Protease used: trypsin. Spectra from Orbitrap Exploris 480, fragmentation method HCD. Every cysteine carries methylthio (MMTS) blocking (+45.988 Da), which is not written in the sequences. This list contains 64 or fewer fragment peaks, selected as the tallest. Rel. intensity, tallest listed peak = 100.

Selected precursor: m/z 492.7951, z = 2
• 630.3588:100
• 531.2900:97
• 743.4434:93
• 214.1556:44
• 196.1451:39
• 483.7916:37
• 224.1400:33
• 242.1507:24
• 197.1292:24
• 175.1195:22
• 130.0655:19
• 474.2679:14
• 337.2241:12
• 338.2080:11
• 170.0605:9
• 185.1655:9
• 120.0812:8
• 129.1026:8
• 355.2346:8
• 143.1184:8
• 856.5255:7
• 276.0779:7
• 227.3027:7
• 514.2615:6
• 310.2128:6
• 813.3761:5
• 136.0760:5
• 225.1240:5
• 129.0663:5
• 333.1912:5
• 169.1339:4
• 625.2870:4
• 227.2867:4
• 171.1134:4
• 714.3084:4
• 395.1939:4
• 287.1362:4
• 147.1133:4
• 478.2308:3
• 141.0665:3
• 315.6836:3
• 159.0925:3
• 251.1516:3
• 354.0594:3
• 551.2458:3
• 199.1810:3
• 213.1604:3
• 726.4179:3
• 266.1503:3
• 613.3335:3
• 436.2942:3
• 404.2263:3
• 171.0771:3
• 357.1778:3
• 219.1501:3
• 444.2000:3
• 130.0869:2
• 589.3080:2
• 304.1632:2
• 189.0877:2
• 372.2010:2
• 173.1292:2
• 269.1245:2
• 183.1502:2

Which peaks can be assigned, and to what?
175.1195 y1 +R, 304.1632 y2 +E, 474.2679 y4 +GL, 531.2900 y5 +G, 266.1503 y5^2+, 630.3588 y6 +V, 315.6836 y6^2+, 743.4434 y7 +I, 856.5255 y8 +L, 242.1507 b2 +QL, 355.2346 b3 +I, 287.1362 y2-17, 514.2615 y5-17, 613.3335 y6-17, 726.4179 y7-17, 224.1400 b2-18, 225.1240 b2-17, 337.2241 b3-18, 338.2080 b3-17, 436.2942 b4-18, 214.1556 a2, 483.7916 p-18^2+, 143.1184 int(GL-28), 171.1134 int(GL), 185.1655 int(IV-28), 213.1604 int(IV), 357.1778 int(GGLE)

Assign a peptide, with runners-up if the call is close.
{"QLIVGGLER": 0.99}

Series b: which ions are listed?
b2 and b3.